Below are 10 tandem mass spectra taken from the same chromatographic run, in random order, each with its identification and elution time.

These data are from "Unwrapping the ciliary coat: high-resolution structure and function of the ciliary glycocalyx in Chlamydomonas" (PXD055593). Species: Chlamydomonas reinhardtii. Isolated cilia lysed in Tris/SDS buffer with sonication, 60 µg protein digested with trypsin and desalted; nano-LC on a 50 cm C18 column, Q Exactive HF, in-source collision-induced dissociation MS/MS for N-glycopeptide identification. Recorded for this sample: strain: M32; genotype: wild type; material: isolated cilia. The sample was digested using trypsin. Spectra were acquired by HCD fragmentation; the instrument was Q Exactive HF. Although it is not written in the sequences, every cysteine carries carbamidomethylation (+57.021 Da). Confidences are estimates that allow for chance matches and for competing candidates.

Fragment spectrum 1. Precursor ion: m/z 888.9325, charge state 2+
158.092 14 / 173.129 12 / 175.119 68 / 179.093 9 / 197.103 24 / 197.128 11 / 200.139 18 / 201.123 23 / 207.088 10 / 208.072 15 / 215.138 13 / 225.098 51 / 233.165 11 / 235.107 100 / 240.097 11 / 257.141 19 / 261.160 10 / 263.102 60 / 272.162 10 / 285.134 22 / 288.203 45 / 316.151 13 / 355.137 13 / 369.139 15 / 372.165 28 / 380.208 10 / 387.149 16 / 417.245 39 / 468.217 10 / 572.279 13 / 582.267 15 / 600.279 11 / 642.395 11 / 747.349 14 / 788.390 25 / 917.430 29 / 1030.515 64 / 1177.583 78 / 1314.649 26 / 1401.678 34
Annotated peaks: y1 +R 175.119, y2 +L 288.203, y3 +E 417.245, y6 +QQD 788.390, y7 +E 917.430, y8 +L 1030.515, y9 +F 1177.583, y10 +H 1314.649, y11 +S 1401.678, b2 +DF 263.102, b5 +ISH 600.279, b6 +F 747.349, y1-NH3 158.092, b5-H2O 582.267, a2 235.107, a5 572.279, int. IS-CO 173.129, int. SH-CO 197.103, int. IS 201.123, int. SH-H2O 207.088, int. SH 225.098, int. FI-CO 233.165, int. HF-CO 257.141, int. FI 261.160, int. HF 285.134, int. SHF 372.165
Proposed peptides: {"DFISHFLEQQDELR": 0.99}
Recorded at 149.6 min

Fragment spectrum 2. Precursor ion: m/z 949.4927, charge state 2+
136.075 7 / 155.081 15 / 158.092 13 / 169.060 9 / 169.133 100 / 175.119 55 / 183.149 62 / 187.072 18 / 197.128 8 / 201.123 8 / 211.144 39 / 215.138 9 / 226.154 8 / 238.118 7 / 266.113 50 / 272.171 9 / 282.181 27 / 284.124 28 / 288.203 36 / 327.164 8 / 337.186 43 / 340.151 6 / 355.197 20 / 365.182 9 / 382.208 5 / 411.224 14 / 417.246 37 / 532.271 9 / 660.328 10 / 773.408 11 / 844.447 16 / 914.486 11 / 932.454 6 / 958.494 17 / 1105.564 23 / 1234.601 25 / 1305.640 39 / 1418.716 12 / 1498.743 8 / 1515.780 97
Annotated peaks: y1 +R 175.119, y2 +L 288.203, y3 +E 417.246, y4 +D 532.271, y5 +Q 660.328, y6 +L 773.408, y7 +A 844.447, y8 +N 958.494, y9 +F 1105.564, y10 +E 1234.601, y11 +A 1305.640, y12 +L 1418.716, y13 +P 1515.780, b2 +EG 187.072, b3 +P 284.124, y1-NH3 158.092, y13-NH3 1498.743, b2-H2O 169.060, b3-H2O 266.113, b4-H2O 365.182, int. GP 155.081, int. PV-CO 169.133, int. PL-CO 183.149, int. PV 197.128, int. PL 211.144, int. PLA 282.181, int. PLAE 411.224
Proposed peptides: {"EGPVPLAEFNALQDELR": 0.99}
Recorded at 163.6 min

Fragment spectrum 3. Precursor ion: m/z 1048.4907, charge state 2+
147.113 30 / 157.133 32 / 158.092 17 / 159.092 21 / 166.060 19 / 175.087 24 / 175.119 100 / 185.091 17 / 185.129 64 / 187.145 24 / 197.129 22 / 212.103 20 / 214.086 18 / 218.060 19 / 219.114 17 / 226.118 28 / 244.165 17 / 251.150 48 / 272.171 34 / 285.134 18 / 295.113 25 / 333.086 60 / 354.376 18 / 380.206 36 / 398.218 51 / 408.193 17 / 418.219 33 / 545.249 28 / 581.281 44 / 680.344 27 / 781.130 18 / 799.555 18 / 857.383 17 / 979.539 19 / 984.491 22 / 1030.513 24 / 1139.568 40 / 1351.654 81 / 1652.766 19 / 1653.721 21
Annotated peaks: y1 +R 175.119, y3 +GW 418.219, y4 +Y 581.281, y5 +V 680.344, y8 +SVI 979.539, y9 +C 1139.568, y11 +PD 1351.654, y14 +GDE 1652.766, b2 +LA 185.129, y1-NH3 158.092, a2 157.133, int. CG 218.060, int. CGD 333.086, imm(W) 159.092
Proposed peptides: {"LAVCGDEPDCSVIVYGWR": 0.99}
Recorded at 134.0 min

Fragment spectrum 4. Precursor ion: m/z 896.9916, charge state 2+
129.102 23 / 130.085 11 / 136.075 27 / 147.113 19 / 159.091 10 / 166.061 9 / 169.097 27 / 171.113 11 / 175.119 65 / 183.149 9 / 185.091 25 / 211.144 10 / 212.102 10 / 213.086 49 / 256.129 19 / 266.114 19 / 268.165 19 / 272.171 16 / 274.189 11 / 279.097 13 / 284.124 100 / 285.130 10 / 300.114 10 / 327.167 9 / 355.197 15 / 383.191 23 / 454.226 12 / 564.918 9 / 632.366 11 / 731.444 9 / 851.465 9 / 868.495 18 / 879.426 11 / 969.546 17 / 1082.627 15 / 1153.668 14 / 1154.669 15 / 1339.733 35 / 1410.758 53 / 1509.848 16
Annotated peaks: y1 +R 175.119, y6 632.366, y7 +V 731.444, y8 +H 868.495, y9 +T 969.546, y10 +L 1082.627, y11 +A 1153.668, y13 +GE 1339.733, y14 +A 1410.758, y15 +V 1509.848, b2 +DP 213.086, b3 +A 284.124, b4 +V 383.191, b5 +A 454.226, y8-NH3 851.465, b3-H2O 266.114, a2 185.091, a3 256.129, a4 355.197, int. PA 169.097, int. AV 171.113, int. PAV 268.165, y11 isotope 1154.669
Proposed peptides: {"DPAVAGEALTHVLTTAAR": 0.99}
Recorded at 134.3 min

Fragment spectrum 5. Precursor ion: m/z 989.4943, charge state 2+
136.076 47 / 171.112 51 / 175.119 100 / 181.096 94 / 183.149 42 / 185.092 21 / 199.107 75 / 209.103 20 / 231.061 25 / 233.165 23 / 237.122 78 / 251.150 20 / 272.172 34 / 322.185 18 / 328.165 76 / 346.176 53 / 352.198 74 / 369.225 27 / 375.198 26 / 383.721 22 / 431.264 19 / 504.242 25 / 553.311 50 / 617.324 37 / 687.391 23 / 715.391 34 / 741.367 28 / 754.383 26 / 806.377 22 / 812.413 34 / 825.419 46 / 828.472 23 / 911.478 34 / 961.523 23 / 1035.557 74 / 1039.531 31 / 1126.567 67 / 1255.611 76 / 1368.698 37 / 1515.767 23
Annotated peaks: y1 +R 175.119, y2 +P 272.172, y3 +P 369.225, y5 +PS 553.311, y7 +GM 741.367, y8 +A 812.413, y9 +V 911.478, y11 +GA 1039.531, y12 +S 1126.567, y13 +E 1255.611, y14 +I 1368.698, y15 +F 1515.767, y3-NH3 352.198, a2 237.122, int. AV 171.112, int. PT-H2O 181.096, int. PS 185.092, int. PT 199.107, int. PTF-H2O 328.165, int. PTF 346.176, imm(Y) 136.076
Proposed peptides: {"TYPTFIESGAVAGMPSPPR": 0.99}
Recorded at 131.7 min

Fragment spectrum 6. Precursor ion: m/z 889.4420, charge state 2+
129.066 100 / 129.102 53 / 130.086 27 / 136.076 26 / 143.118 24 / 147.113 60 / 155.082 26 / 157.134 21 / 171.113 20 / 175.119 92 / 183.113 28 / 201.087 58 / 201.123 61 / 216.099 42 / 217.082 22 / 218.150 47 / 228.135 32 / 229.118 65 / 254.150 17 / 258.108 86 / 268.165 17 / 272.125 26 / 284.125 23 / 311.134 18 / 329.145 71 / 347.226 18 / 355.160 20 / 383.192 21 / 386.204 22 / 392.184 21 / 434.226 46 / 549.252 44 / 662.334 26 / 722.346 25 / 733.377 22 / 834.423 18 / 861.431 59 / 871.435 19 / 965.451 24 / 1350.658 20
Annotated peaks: y1 +K 147.113, y2 +A 218.150, y4 +TD 434.226, y5 +D 549.252, y6 +I 662.334, y7 +A 733.377, y8 +T 834.423, y9 +M 965.451, y14 1350.658, b2 +GA 129.066, b3 +E 258.108, b4 +A 329.145, y1-H2O 129.102, y1-NH3 130.086, y2-NH3 201.123, b4-H2O 311.134, int. AV-CO 143.118, int. AV 171.113, int. AE 201.087, int. ASG 216.099, int. DT 217.082, int. GAV 228.135, int. ID 229.118, int. AEA 272.125
Proposed peptides: {"GAEAVASGAVMTAIDTDAK": 0.99}
Recorded at 114.2 min

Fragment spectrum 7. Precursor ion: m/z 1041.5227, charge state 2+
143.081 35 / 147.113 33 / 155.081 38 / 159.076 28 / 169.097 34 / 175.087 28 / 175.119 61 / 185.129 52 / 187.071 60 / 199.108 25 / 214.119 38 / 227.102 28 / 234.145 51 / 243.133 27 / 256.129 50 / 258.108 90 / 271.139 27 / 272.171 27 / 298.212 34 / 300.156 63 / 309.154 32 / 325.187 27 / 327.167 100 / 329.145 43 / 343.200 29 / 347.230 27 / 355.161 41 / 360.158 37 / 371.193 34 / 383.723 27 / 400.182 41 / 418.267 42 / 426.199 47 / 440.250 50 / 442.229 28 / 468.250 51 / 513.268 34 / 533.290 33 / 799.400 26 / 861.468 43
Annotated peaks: y1 +K 147.113, y2 +S 234.145, y3 +L 347.230, y4 +A 418.267, y5 +D 533.290, y9 861.468, b2 +AA 143.081, b3 +A 214.119, b4 +G 271.139, b5 +E 400.182, b6 +L 513.268, b10 799.400, int. AGE 258.108, int. GEL 300.156, int. AAGE 329.145, int. LAAS 343.200, int. AGEL 371.193
Proposed peptides: {"AAAGELAASGSFGMGTGLDALSK": 0.99}
Recorded at 132.8 min

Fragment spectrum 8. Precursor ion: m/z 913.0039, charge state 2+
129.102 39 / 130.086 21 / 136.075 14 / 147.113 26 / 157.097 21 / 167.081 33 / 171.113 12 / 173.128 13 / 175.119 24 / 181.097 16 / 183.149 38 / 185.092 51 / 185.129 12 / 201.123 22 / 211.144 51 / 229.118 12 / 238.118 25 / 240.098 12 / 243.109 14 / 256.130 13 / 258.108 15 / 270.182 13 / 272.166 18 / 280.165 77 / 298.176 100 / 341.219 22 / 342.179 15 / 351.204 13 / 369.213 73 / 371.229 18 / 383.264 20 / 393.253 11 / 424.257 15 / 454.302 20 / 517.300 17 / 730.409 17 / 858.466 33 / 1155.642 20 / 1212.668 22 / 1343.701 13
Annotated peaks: y1 +K 147.113, y4 +EQL 517.300, y6 +NV 730.409, y8 +GA 858.466, y11 +PTV 1155.642, y12 +G 1212.668, y13 +M 1343.701, b2 +LP 211.144, b3 +S 298.176, y1-H2O 129.102, y1-NH3 130.086, y3-NH3 371.229, b3-H2O 280.165, b4-H2O 393.253, a2 183.149, a3 270.182, int. VG 157.097, int. PS-H2O 167.081, int. SL-CO 173.128, int. PS 185.092, int. LA 185.129, int. SL 201.123, int. VE 229.118, int. GPT-H2O 238.118, int. EQ-H2O 240.098, int. GAN 243.109, int. GPT 256.130, int. EQ 258.108, int. VGAN 342.179, int. PSLA 369.213
Proposed peptides: {"LPSLAMGPTVGANVEQLK": 0.99}
Recorded at 131.5 min

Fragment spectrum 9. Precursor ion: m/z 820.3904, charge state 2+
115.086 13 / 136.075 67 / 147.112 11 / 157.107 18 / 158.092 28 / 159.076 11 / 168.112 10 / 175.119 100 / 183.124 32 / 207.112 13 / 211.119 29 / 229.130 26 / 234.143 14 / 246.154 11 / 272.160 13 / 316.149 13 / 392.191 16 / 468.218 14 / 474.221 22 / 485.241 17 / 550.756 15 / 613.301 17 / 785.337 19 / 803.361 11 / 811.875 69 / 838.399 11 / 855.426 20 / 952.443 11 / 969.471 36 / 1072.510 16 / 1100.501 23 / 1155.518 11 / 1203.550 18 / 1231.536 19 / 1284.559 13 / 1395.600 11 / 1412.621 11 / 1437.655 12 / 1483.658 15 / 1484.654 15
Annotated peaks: y1 +R 175.119, y2 +A 246.154, y6 785.337, y9 +QLE 1155.518, y10 +E 1284.559, y11 +Q 1412.621, y12 +A 1483.658, b4 485.241, b5 +Q 613.301, b7 +LE 855.426, b8 +N 969.471, b9 +M 1100.501, b9^2 550.756, b10 +M 1231.536, y1-H2O 157.107, y1-NH3 158.092, y2-NH3 229.130, y3-NH3 392.191, y11-NH3 1395.600, b2-NH3 211.119, b4-NH3 468.218, b7-NH3 838.399, b8-NH3 952.443, a9 1072.510, a10 1203.550, p-NH3^2 811.875, imm(Y) 136.075, y12 isotope 1484.654
Proposed peptides: {"RAQEQLENMMYAR": 0.99}
Recorded at 80.1 min

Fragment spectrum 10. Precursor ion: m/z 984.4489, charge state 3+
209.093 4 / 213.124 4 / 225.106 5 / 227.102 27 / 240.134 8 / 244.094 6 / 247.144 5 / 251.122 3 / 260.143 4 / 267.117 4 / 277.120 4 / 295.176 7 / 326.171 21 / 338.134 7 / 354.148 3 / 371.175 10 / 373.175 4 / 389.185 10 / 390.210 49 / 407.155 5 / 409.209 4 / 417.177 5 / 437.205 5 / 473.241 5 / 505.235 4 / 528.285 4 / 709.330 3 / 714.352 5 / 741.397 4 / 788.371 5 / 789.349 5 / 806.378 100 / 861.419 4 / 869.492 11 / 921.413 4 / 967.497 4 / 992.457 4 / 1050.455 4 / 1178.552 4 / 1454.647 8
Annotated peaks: y4 390.210, y5 +D 505.235, y7 +GF 709.330, y8 +P 806.378, y9 +D 921.413, y10 +E 1050.455, y11 +K 1178.552, y13 +FE 1454.647, b2 +KM 260.143, b3 +E 389.185, b6 +PEV 714.352, b7 +F 861.419, b8 +M 992.457, y8-H2O 788.371, y8-NH3 789.349, b3-H2O 371.175, int. EP-H2O 209.093, int. EP 227.102, int. DQ 244.094, int. VF 247.144, int. FE 277.120, int. PEV 326.171, int. KED 373.175, int. YDQ 407.155, int. DPGF 417.177, int. PEVF 473.241
Proposed peptides: {"KMEPEVFMYDQVFEKEDPGFDGASR": 0.99}
Recorded at 138.1 min